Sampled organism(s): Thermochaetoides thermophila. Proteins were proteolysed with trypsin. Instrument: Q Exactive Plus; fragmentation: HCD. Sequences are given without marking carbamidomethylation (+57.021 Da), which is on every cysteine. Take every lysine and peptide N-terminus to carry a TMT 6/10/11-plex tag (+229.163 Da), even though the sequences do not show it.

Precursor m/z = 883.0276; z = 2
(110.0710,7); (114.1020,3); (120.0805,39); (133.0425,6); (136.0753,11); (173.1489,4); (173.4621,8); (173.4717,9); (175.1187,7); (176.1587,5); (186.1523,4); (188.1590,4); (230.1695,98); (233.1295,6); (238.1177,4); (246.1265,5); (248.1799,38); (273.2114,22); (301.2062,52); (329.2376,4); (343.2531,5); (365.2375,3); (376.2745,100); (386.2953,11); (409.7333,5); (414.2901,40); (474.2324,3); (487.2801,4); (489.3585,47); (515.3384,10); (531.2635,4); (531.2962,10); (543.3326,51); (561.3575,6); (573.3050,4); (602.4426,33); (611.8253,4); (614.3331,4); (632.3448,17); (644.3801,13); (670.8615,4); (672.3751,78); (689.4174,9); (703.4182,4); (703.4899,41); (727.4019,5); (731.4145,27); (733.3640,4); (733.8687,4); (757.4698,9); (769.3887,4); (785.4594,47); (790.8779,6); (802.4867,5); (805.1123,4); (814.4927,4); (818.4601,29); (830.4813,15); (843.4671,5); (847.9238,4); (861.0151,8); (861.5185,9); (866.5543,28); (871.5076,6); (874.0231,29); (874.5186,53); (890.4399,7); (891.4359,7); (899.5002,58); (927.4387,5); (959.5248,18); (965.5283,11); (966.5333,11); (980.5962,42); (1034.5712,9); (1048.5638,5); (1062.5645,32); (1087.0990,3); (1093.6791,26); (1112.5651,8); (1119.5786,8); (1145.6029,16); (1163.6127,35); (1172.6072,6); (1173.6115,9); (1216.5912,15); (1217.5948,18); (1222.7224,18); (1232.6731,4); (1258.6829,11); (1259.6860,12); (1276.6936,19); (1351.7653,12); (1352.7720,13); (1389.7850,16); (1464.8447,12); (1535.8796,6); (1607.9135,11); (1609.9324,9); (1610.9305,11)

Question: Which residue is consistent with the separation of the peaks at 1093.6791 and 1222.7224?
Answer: Here the gap is 129.0433, a match for glutamate (E) with its residue mass of 129.0426.

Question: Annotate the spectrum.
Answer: immonium Y 136.08, intact tag 230.17, a_1 273.21, b_1 301.21, y_1 376.27, a_2 386.30, b_2 414.29, y_2 489.36, a_3 515.34, b_3 543.33, y_3 602.44, a_4 644.38, b_4 672.38, y_4 703.49, b_5 785.46, y_5 866.55, a_6 871.51, prec-H2O++ 874.02, prec-NH3++ 874.52, b_6 899.50, y_6 980.60, a_7 1034.57, b_7 1062.56, y_7 1093.68, b_8-H2O 1145.60, b_8 1163.61, y_8 1222.72, b_9-H2O 1258.68, b_9-H2O M+1 1259.69, b_9 1276.69, y_9 1351.77, y_9 M+1 1352.77, b_10 1389.79, y_10 1464.84

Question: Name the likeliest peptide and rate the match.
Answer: ALEELNYTLIK
ID confidence: 0.99

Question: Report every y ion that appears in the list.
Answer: y1, y2, y3, y4, y5, y6, y7, y8, y9 and y10.

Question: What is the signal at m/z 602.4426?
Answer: The peak at m/z 602.4426 is y_3: the last 3 residues (LIK), charge 1+.